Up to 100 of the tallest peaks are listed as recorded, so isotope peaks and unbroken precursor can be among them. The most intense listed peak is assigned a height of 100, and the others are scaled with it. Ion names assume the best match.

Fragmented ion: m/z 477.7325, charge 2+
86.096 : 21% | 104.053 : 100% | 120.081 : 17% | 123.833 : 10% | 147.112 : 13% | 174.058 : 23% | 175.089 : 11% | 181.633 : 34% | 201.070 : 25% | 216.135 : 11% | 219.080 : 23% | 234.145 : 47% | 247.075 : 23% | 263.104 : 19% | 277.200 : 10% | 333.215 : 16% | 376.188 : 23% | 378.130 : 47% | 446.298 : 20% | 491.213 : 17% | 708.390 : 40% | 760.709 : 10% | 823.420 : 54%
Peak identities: y1+ (147.112), y2+ (234.145), y3+ (333.215), y4+ (446.298), y6+ (708.390), y7+ (823.420), b2+ (247.075), y2-H2O+ (216.135), a2+ (219.080), internal-DF (263.104), internal-FDL (376.188), internal-DFD (378.130), internal-DFDL (491.213), immonium L/I (86.096), immonium M (104.053), immonium F (120.081)
Sequence: MDFDLVSK
Estimated probability: 99%
Molecular formula: C42H67N9O14S | Theoretical neutral mass: 953.4528 Da | Bonds covered: 6 of 7 | Source protein: 26S proteasome non-ATPase regulatory subunit 6 homolog (RPN7, Q93Y35) | Location: 150-157 | Protein's organism: Arabidopsis thaliana

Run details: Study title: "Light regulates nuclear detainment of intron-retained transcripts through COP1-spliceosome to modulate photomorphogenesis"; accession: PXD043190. Source species: Arabidopsis thaliana. The sample: genotype: DCS2 overexpression (YFP tag); treatment: immunoprecipitation bait DCS2 (YFP tag). The sample was digested using trypsin. For these measurements the instrument was Orbitrap Fusion and fragmentation was done by HCD.